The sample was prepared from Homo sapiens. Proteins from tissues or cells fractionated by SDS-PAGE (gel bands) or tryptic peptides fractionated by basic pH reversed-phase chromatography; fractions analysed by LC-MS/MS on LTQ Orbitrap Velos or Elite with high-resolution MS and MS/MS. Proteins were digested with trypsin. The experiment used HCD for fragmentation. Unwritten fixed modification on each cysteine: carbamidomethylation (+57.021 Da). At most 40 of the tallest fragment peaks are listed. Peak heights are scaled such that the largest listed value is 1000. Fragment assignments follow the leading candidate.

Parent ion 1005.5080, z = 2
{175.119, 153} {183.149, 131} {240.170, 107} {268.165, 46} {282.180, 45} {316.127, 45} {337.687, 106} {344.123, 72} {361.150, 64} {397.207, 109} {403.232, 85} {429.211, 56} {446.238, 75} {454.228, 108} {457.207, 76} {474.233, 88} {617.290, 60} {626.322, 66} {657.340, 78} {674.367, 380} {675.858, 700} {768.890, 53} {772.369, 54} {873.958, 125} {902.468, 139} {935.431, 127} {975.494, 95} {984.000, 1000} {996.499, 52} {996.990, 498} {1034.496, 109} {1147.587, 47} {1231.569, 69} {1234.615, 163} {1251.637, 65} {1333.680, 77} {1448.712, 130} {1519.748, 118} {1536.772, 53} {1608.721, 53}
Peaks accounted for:
- 675.858: y11(2+)
- 996.990: precursor-17(2+)
- 674.367: y5
- 1234.615: y10-17
- 175.119: y1
- 902.468: y16(2+)
- 1448.712: y12-17
- 935.431: y7-17
- 873.958: y15(2+)
- 1519.748: y13-17
- 1034.496: y8-17
- 397.207: internal PIAD
- 474.233: b4
- 657.340: y5-17
- 1333.680: y11-17
- 446.238: a4
- 626.322: y10(2+)
- 1251.637: y10
- 361.150: b3
- 772.369: y6-17
- 768.890: y13(2+)
- 1536.772: y13
- 996.499: precursor-18(2+)
- 1147.587: y9-17
- 268.165: internal GPI
- 282.180: internal PIA
Candidate sequences:
  (carb)-YGPIADVSIVYDQQSRR (99%)
Modifications: carbamylation on the N-terminus
Formula: C87H136N26O29
Theoretical neutral mass: 2008.9967 Da
Explained intensity: 64%
Backbone bonds with an ion: 8 of 16
From protein: Transformer-2 protein homolog beta (TRA2B, P62995)
Protein positions: 141-157
Organism: Homo sapiens
Measured neutral mass: 2009.001 Da
Residues whose order the peaks leave open: A5-D6, S8-D12, Q13-R16